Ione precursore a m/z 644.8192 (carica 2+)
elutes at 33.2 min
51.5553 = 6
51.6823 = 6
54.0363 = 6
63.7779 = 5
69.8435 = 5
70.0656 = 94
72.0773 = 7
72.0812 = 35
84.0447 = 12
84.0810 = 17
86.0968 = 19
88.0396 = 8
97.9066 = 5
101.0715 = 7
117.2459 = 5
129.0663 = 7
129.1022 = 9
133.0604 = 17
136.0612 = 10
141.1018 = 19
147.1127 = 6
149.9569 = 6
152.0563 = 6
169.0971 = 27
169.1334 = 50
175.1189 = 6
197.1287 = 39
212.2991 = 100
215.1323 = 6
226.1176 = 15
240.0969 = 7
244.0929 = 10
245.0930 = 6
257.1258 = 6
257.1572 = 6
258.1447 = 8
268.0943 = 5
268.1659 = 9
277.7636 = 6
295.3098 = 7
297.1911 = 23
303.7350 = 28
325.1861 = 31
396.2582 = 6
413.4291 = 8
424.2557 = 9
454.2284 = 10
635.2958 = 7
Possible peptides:
1. VPAGVETGQQM(+15.99)R, very high, 99%
Modified residues: oxidation on M11
Molecular formula: C52H89N17O19S
Precursor mass error: -0.2 ppm
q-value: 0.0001
Peak annotations: {"175.1189": "y1", "635.2958": "y5", "197.1287": "b2", "268.1659": "b3", "325.1861": "b4", "424.2557": "b5", "169.1334": "a2", "297.1911": "a4", "396.2582": "a5", "226.1176": "internal-PAG", "454.2284": "internal-PAGVE", "70.0656": "imm P", "72.0812": "imm V", "84.0447": "imm E-H2O", "101.0715": "imm Q"}

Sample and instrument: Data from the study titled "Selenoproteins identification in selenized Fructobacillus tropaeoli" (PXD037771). Taxonomy: Fructobacillus tropaeoli. Experimental condition: strain: CRL 2034; material: cell-free extract; medium: MRSf; time: 24 h growth; extract: size-exclusion chromatography selenium peak fraction, trypsin digest. The sample was digested using trypsin. Mass spectrometer Q Exactive HF, fragmentation HCD.